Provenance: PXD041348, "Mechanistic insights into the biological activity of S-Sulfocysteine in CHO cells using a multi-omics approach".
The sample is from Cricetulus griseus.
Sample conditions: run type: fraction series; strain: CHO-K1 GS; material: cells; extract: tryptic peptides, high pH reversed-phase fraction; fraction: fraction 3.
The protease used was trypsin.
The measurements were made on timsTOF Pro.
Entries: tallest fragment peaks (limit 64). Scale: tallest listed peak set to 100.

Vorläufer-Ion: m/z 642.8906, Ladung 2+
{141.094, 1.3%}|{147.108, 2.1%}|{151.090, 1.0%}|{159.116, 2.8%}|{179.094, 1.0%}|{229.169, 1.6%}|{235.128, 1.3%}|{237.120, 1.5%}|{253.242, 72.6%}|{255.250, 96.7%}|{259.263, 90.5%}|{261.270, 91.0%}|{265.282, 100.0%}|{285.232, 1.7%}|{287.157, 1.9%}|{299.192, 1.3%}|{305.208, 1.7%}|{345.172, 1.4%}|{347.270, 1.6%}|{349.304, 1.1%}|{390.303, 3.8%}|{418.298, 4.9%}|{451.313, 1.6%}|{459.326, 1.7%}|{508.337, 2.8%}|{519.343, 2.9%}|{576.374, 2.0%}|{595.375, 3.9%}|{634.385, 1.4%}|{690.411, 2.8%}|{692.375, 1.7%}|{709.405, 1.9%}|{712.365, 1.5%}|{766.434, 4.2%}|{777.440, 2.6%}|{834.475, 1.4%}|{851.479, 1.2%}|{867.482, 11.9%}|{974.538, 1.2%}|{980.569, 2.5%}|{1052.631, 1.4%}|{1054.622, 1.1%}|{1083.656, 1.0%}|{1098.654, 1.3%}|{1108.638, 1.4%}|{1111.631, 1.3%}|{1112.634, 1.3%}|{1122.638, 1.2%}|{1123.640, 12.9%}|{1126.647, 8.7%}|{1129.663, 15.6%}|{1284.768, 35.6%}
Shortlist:
1. [+304.2071]-ITGNSGK[+304.2071], probability 90%
Molecular formula: C43[13C]14H99N11[15N]4O17
Monoisotopic mass: 1283.7694 Da
Precursor mass error: -2.2 ppm
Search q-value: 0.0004
Fragment assignments: 1284.768 [precursor] | 867.482 [y6] | 418.298 [b1] | 766.434 [y5] | 595.375 [y3] | 390.303 [a1] | 519.343 [b2] | 690.411 [b4] | 508.337 [y2] | 777.440 [b5] | 576.374 [b3] | 709.405 [y4] | 451.313 [y1] | 834.475 [b6] | 634.385 [precursor-NH3^2]